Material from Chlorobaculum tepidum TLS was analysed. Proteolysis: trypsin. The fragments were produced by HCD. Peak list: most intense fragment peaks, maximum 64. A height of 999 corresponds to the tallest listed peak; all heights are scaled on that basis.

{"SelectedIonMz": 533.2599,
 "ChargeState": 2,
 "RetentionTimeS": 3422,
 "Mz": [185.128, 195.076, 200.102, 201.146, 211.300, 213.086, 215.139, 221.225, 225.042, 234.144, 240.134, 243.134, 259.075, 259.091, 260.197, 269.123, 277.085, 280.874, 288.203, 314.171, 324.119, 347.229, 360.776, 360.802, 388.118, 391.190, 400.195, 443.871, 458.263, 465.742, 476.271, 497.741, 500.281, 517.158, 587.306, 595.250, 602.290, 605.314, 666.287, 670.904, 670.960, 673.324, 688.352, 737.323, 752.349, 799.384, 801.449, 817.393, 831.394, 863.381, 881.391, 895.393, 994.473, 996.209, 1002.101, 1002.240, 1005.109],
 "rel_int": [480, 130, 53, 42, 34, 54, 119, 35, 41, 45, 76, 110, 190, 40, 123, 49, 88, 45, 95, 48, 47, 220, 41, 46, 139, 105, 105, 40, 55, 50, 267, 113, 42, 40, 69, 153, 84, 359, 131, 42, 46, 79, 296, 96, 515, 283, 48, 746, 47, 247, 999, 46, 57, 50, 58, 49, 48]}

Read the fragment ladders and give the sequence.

The 2+ precursor at m/z 533.2599 corresponds to a neutral mass of 1064.505 Da.

y series, C-terminal residue first, counted from water plus a proton (19.018):
y2 260.197: +241.179 = tentatively K + L/I, order unknown
y3 347.229: +87.032 = S
y4 476.271: +129.042 = E
y5 605.314: +129.043 = E
y6 752.349: +147.035 = M(+15.99)
y7 881.391: +129.042 = E
y8 994.473: +113.082 = L/I
MH+ exceeds the last y ion by 71.04, corresponding to A

Here is the b series, read from the N-terminus and starting from a proton (1.007):
b2 185.128: +184.121 = tentatively A + L/I, order unknown
b3 314.171: +129.043 = E

Combined: ALEM[Oxidation]EES[241.179 Da]. These steps give only the mass of each gap. Any L could be I.

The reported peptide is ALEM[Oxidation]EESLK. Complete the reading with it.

241.179 Da is LK, whose residues add up to 241.179.
Total: 1064.506 Da calculated, 1064.505 Da from the precursor.

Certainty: 0.99
Fragment ions: y7 at 881.391 | y7-CH4SO at 817.393 | y6 at 752.349 | b2 at 185.128 | y5 at 605.314 | y6-CH4SO at 688.352 | y4 at 476.271 | y7-H2O at 863.381 | y3 at 347.229 | int. EM[Oxidation]-H2O at 259.075 | y2 at 260.197 | int. LE-CO at 215.139 | y8^2+ at 497.741 | int. LE at 243.134 | int. EM[Oxidation] at 277.085 | y5-H2O at 587.306 | y8 at 994.473 | y4-H2O at 458.263 | y8-CH4SO^2+ at 465.742 | b3 at 314.171 | int. EE at 259.091